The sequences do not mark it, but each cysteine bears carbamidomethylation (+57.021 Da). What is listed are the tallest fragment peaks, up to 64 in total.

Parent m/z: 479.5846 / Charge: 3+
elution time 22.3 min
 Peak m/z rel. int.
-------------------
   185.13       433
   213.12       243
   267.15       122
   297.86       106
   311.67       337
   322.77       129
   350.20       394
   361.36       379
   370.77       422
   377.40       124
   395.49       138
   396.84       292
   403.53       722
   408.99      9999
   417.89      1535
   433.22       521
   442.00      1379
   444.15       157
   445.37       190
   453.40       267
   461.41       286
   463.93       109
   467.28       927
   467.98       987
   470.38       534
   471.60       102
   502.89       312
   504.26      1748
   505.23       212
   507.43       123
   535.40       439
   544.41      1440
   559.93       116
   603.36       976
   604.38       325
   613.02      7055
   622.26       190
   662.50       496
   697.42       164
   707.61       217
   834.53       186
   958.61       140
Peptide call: IVHEAFHVANSGR - confident, 99%
Modifications: none
Theoretical neutral mass: 1435.7320 Da
Taxon: Staphylococcus aureus
Marked peaks: 433.22 is y4, 504.26 is y5, 603.36 is y6, 370.77 is y7^2, 544.41 is y10^2, 613.02 is y11^2, 662.50 is y12^2, 442.00 is y12^3, 213.12 is b2, 350.20 is b3, 697.42 is b6, 417.89 is b7^2, 467.28 is b8^2, 502.89 is b9^2, 535.40 is y10-H2O^2, 185.13 is a2, 408.99 is y11^3 or b7-H2O^2, 505.23 is y5 13C, 604.38 is y6 13C

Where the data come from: Sample origin: Staphylococcus aureus subsp. aureus str. Newman. Sample details: strain: Newman; material: cells; medium: chemically defined medium without methionine; treatment: methionine addition after methionine deprivation; dose: 10 mM methionine; time: 60 min after methionine addition; method: Orbitrap Elite, label-free. Digestion enzyme: trypsin. The peptide ions were fragmented by CID. Low-resolution MS/MS; allow 0.5 m/z on fragment masses.